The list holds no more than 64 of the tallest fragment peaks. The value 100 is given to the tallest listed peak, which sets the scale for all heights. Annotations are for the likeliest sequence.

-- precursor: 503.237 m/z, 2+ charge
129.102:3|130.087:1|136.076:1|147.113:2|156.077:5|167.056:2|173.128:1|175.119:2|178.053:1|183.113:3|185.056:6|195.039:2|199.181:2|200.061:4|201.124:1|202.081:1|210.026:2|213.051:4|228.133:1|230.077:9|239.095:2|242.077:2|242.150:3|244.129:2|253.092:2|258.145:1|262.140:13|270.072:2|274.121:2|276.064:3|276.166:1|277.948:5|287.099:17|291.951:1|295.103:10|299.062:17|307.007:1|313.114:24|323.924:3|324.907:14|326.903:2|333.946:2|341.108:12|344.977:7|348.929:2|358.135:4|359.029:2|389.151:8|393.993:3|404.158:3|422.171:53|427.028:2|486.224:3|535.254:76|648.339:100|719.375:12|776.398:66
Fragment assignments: y_1 = 147.113, y_2 = 262.140, y_3 = 422.171, y_4 = 535.254, y_5 = 648.339, y_6 = 719.375, y_7 = 776.398, b_2 = 230.077, b_3 = 287.099, b_4 = 358.135, y_1-H2O = 129.102, y_1-NH3 = 130.087, y_2-H2O = 244.129, y_3-H2O = 404.158, b_2-NH3 = 213.051, b_3-NH3 = 270.072, b_4-NH3 = 341.108, a_2 = 202.081, int(GAI) = 242.150, int(LC[Carbamidomethyl]) = 274.121, int(C[Carbamidomethyl]D) = 276.064, int(LC[Carbamidomethyl]D) = 389.151
Candidate sequences:
  DNGAILC[Carbamidomethyl]DK (confidence 0.99)
Mods: carbamidomethylation on C7; Calculated mass: 1004.4597 Da; Intensity explained: 74%; Cleavages seen: 7 of 8; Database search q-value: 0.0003; Protein: Collagen alpha-2(V) chain (COL5A2, P05997); Protein's organism: Homo sapiens; Precursor neutral mass: 1004.459 Da; Termini: one end was not made by the enzyme; Residues the ladder does not order: D1-N2

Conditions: The analysed material came from Homo sapiens. The sample: clinical group: ovarian cancer metastasis; extract: ECM enrichment, urea solubilization, trypsin digest. Protein digestion was performed with trypsin. Data were collected on Q Exactive.